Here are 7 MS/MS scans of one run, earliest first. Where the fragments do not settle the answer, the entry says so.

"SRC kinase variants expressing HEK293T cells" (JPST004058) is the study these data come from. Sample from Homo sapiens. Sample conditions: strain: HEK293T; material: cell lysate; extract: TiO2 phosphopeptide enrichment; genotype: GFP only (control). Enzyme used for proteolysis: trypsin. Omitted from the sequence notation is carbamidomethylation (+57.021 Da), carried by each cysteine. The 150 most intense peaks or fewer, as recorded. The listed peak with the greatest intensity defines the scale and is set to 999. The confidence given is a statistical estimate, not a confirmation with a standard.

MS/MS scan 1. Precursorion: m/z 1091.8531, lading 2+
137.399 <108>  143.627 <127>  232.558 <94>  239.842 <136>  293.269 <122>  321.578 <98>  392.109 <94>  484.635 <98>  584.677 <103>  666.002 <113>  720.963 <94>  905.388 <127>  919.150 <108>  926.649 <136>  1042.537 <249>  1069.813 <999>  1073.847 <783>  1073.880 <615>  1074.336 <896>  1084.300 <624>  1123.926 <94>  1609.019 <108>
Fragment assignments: none made
ID: unidentified

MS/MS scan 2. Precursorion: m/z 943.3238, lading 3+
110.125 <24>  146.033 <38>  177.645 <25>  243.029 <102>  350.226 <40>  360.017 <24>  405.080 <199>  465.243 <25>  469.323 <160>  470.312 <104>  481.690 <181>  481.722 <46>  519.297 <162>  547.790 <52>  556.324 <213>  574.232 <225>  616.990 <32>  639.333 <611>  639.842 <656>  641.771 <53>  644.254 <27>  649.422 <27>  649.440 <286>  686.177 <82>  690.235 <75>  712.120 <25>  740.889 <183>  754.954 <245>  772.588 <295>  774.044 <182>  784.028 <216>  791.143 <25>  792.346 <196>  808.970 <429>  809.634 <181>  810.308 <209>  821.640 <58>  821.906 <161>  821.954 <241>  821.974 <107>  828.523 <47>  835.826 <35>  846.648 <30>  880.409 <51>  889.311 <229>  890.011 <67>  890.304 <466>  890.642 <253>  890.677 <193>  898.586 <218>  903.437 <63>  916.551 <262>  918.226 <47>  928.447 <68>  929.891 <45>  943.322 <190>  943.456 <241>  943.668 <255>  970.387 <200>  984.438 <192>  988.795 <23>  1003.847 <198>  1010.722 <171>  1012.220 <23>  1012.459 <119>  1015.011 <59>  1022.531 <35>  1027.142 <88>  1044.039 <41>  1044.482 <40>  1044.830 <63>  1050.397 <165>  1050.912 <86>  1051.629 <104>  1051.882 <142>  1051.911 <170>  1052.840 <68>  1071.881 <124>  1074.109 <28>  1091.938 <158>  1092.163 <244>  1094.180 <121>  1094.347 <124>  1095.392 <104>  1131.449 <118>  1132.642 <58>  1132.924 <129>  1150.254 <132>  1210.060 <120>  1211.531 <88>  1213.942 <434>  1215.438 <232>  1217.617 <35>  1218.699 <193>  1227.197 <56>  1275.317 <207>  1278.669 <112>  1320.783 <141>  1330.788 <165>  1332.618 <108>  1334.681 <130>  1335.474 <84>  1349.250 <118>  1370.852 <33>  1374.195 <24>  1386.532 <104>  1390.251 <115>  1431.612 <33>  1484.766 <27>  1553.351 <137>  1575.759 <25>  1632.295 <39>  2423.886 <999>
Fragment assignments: none made
ID: unassigned

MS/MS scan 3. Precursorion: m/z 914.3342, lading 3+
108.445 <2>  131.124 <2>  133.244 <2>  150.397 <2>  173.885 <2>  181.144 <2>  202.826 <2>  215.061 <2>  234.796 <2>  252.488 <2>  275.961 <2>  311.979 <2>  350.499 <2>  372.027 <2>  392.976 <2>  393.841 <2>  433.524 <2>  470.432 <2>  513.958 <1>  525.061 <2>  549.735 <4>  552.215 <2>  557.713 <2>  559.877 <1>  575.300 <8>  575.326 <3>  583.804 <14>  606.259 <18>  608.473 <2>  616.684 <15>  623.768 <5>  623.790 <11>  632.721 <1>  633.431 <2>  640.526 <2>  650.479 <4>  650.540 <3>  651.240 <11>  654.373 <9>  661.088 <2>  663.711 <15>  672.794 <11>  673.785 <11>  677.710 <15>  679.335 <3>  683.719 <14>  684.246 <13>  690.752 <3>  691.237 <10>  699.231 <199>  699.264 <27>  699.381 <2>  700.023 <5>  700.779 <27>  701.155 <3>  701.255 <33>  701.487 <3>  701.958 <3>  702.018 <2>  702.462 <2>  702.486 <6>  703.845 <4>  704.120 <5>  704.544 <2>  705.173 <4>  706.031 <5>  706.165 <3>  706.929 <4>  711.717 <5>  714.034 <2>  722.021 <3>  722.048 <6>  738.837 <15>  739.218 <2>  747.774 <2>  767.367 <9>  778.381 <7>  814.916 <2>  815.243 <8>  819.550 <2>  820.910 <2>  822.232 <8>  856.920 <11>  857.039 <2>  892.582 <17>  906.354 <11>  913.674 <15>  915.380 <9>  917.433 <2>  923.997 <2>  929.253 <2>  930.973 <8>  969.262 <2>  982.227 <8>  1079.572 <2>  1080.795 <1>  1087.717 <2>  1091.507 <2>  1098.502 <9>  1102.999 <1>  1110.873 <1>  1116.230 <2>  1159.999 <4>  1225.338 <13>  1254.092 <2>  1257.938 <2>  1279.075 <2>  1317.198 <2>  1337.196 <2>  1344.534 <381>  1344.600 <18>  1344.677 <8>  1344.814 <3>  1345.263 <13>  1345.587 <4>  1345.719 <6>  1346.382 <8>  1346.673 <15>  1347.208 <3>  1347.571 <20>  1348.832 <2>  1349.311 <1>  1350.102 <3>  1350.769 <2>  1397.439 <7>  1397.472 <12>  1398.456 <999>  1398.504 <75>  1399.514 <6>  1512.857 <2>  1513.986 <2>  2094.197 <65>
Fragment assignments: none made
ID: unknown

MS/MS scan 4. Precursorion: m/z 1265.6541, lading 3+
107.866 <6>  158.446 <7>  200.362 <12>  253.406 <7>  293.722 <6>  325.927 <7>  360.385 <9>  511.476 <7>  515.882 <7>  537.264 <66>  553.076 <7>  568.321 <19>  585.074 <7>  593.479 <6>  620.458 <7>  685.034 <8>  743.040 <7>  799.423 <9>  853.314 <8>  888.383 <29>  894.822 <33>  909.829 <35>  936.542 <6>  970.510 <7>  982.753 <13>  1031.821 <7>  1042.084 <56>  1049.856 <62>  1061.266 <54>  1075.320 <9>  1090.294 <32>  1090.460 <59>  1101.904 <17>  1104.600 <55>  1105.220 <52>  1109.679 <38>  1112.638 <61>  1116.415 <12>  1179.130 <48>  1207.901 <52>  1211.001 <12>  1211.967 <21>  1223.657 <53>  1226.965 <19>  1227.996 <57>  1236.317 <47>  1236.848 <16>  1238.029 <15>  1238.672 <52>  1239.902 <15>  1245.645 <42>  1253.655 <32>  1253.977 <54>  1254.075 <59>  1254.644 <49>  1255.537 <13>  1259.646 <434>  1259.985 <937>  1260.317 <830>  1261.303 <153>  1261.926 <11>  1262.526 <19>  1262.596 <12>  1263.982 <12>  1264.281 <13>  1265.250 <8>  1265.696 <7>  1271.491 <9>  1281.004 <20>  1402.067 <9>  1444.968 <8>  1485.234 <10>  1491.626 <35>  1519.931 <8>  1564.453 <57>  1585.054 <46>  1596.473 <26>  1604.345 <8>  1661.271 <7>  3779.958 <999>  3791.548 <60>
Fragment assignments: none made
ID: not identified

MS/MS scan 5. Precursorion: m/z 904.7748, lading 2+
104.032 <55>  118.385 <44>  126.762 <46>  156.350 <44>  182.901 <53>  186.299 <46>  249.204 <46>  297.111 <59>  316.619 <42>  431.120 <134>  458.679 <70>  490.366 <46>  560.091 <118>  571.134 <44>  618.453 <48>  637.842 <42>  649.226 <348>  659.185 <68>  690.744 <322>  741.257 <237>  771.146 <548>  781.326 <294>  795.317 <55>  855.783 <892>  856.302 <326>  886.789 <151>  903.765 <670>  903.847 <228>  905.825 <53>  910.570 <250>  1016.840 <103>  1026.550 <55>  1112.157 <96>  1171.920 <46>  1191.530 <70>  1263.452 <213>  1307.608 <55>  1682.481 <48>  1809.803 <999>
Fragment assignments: none made
ID: no reliable match

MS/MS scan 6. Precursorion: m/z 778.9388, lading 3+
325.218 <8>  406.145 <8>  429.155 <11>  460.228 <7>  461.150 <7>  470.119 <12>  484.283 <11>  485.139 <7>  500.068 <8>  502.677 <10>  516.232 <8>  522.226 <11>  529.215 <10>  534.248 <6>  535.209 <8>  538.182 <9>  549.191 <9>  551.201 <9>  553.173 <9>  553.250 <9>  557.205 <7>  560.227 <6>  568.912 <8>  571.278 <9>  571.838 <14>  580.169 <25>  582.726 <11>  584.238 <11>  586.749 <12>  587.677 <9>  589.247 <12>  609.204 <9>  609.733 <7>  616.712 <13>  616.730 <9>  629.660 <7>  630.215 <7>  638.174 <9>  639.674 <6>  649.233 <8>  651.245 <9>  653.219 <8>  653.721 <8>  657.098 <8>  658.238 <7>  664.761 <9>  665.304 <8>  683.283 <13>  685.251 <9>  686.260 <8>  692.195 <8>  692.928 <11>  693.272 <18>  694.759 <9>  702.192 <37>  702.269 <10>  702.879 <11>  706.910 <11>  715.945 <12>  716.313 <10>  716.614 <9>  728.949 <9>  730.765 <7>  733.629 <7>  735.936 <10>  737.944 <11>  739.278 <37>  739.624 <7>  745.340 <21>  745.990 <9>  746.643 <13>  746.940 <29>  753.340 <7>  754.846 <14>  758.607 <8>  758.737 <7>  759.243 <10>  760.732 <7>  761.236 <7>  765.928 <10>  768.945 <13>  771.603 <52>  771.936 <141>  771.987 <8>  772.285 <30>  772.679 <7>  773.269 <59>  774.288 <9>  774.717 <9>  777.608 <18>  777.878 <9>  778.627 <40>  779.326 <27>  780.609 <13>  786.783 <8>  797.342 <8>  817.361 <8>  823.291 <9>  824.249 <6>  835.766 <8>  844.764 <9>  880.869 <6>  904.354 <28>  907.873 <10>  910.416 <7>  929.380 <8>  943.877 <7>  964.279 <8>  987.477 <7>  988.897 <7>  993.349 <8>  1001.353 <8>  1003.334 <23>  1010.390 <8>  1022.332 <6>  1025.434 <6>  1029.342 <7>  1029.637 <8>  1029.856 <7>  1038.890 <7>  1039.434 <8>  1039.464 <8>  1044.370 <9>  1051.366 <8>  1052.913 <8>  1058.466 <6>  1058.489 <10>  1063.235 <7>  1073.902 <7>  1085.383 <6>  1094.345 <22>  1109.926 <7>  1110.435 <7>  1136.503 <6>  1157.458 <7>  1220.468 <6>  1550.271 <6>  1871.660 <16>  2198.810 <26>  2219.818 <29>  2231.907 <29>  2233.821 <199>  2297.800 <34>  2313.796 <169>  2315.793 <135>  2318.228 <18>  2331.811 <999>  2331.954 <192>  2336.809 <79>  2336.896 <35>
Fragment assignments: none made
ID: not identified

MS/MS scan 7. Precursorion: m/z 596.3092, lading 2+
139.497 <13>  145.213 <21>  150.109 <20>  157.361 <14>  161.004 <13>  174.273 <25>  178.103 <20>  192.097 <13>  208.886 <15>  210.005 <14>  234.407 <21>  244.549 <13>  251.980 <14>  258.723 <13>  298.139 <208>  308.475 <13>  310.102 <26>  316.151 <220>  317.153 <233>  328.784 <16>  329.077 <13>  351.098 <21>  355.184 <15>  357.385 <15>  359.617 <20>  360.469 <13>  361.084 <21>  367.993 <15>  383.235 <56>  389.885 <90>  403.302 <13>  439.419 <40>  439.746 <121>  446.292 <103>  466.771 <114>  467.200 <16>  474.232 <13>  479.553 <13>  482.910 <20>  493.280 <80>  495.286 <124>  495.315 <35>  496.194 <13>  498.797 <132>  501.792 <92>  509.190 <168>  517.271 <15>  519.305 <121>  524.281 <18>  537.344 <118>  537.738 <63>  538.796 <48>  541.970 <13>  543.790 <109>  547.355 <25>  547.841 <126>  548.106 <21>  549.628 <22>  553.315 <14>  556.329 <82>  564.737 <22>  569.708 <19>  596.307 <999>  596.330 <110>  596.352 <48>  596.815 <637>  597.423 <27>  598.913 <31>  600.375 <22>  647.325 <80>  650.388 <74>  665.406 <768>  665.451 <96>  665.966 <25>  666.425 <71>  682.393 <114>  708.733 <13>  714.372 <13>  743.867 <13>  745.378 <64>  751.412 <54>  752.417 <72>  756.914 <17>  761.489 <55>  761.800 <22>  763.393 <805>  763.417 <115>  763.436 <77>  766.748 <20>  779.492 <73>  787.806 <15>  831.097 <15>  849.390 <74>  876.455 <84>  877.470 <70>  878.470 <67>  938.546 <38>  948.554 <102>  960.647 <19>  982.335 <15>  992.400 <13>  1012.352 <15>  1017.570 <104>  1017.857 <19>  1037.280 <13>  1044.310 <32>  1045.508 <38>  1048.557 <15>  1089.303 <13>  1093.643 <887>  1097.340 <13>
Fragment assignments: 538.796 y10^2, 316.151 b3, 1045.508 b10, 745.378 y7-H2O, 298.139 b3-H2O, 596.307 parent^2
ID: DLSLHVHGGEK (0.40)